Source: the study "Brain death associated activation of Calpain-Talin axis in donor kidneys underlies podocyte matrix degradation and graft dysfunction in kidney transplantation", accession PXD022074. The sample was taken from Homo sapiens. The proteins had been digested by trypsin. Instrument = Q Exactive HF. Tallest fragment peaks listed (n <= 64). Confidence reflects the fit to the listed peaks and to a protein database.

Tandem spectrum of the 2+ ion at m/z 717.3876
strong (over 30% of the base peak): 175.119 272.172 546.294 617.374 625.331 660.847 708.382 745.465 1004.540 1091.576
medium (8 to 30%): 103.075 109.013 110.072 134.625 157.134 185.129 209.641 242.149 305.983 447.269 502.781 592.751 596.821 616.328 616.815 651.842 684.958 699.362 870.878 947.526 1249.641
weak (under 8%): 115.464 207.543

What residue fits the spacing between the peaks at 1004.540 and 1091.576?
A difference of 87.036 is observed; it matches serine (S), residue mass 87.032.

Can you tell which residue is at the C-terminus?
It is arginine (R).

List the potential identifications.
LAGTSGSDKGLSGKR 99%

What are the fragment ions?
y1 +R (175.119), y4 +SGK (447.269), y6 +GL (617.374), y7 +K (745.465), y9 +SD (947.526), y10 +G (1004.540), y10^2 (502.781), y11 +S (1091.576), y11^2 (546.294), y12^2 +T (596.821), y13 +G (1249.641), y13^2 (625.331), y14^2 +A (660.847), b2 +LA (185.129), b3 +G (242.149), y13-H2O^2 (616.328), y13-NH3^2 (616.815), y14-H2O^2 (651.842), a2 (157.134), precursor-H2O^2 (708.382)

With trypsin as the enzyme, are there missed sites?
Count: 2. Location: after K9 and K14.

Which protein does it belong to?
Thymocyte nuclear protein 1 (THYN1, Q9P016), residues 8 to 22.